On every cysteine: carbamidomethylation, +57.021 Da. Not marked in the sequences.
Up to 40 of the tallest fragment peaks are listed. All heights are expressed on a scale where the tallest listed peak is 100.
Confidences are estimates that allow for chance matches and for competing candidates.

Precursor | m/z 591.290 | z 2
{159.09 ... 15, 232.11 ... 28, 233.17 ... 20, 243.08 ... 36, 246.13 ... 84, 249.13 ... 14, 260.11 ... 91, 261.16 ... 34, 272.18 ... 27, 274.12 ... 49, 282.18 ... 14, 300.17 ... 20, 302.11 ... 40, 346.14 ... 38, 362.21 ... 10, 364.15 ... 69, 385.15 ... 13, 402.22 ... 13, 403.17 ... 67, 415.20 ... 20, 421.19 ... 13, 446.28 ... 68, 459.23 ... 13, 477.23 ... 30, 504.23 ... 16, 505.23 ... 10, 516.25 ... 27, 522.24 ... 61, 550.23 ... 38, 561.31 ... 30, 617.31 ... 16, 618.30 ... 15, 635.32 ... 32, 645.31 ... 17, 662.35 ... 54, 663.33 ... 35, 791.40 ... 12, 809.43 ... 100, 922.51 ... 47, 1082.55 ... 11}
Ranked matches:
#1 VCIFTDWLK - very strong
Formula: C56H84N12O14S
Matched intensity: 56%
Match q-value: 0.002
Measured neutral mass: 1180.565 Da
Marked peaks:
{159.09 ... 15 imm(W), 232.11 ... 28 a2, 233.17 ... 20 ?, 243.08 ... 36 ?, 246.13 ... 84 ?, 249.13 ... 14 ?, 260.11 ... 91 b2, 261.16 ... 34 ?, 272.18 ... 27 ?, 274.12 ... 49 ?, 282.18 ... 14 ?, 300.17 ... 20 ?, 302.11 ... 40 ?, 346.14 ... 38 internal FTD-H2O, 362.21 ... 10 ?, 364.15 ... 69 internal FTD, 385.15 ... 13 internal TDW-H2O, 402.22 ... 13 ?, 403.17 ... 67 internal TDW, 415.20 ... 20 internal DWL, 421.19 ... 13 ?, 446.28 ... 68 y3, 459.23 ... 13 ?, 477.23 ... 30 internal IFTD, 504.23 ... 16 ?, 505.23 ... 10 ?, 516.25 ... 27 internal TDWL, 522.24 ... 61 ?, 550.23 ... 38 internal FTDW, 561.31 ... 30 y4, 617.31 ... 16 ?, 618.30 ... 15 ?, 635.32 ... 32 ?, 645.31 ... 17 ?, 662.35 ... 54 y5, 663.33 ... 35 ?, 791.40 ... 12 y6-H2O, 809.43 ... 100 y6, 922.51 ... 47 y7, 1082.55 ... 11 y8}

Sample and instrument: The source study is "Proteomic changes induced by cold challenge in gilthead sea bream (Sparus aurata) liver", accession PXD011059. Sampled organism(s): Sparus aurata. The study examines how liver protein abundance in juvenile gilthead sea bream changes when water temperature drops, mimicking winter conditions. Fish in recirculating aquaculture tanks were cooled from 18 °C to 11 °C over 4 weeks, then held at 11 °C for 4 more weeks. Livers were sampled at the start (t0), end of cooling (t1) and end of cold maintenance (t2), pooled in three pools of three fish per time point, and analysed by label-free shotgun proteomics with two technical replicates. Experimental condition: material: liver (pool of three fish); time: t1 (end of 4-week cooling to 11 °C); medium: experimental feed formulation; setting: recirculating aquaculture system tanks; extract: urea/thiourea/CHAPS protein extract, filter-aided tryptic digest. Proteins were cut into peptides with trypsin. Instrument = Q-Tof Ultima.